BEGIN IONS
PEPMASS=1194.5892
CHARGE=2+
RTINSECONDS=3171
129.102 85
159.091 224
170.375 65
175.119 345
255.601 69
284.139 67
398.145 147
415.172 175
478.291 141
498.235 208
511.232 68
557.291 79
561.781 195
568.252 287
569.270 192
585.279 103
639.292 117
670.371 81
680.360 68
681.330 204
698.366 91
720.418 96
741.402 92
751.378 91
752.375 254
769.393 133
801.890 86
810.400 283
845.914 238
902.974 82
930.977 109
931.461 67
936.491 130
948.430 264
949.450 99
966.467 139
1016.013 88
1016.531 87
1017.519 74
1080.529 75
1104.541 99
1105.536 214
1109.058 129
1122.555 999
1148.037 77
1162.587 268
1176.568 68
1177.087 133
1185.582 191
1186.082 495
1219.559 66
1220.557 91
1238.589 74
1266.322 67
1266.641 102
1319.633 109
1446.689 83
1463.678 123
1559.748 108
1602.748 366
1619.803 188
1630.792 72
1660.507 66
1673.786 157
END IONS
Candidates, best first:
#1 GNWGLGIAPWVDGESELEFRR: confident, 99%
PTMs: none
Molecular formula: C108H158N30O32
Monoisotopic mass: 2387.1658 Da
Intensity explained: 71%
Bonds covered: 12 of 20
Precursor neutral mass: 2387.164 Da
Order not shown by the fragments: G1-N2, P9-D12, G13-E14, S15-E16, L17-E18, F19-R20
Fragment matches: y(9) = 1122.555 | precursor-NH3^2+ = 1186.082 | y(13)-NH3 = 1602.748 | y(1) = 175.119 | b(6)-NH3 = 568.252 | y(13)^2+ = 810.400 | b(8)-NH3 = 752.375 | y(14)^2+ = 845.914 | imm(W) = 159.091 | y(9)-NH3 = 1105.536 | internal PWVD = 498.235 | b(7)-NH3 = 681.330 | precursor-H2O^2+ = 1185.582 | y(13) = 1619.803 | b(4) = 415.172 | y(14)-NH3 = 1673.786 | b(4)-NH3 = 398.145 | y(3) = 478.291 | b(8) = 769.393 | y(7) = 936.491 | y(19)^2+ = 1109.058 | y(16)^2+ = 930.977 | y(11)-NH3 = 1319.633 | b(6) = 585.279 | b(12) = 1266.641 | y(9)-H2O = 1104.541 | y(5) = 720.418 | a(8) = 741.402 | y(10)-NH3 = 1220.557 | b(7) = 698.366 | b(8)-H2O = 751.378 | y(18)^2+ = 1016.013 | y(13)-NH3^2+ = 801.890 | a(7) = 670.371 | b(5)-NH3 = 511.232 | b(7)-H2O = 680.360 | internal PW = 284.139 | y(10)-H2O = 1219.559

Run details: Fragmentation = HCD. The peptides are synthetic standards.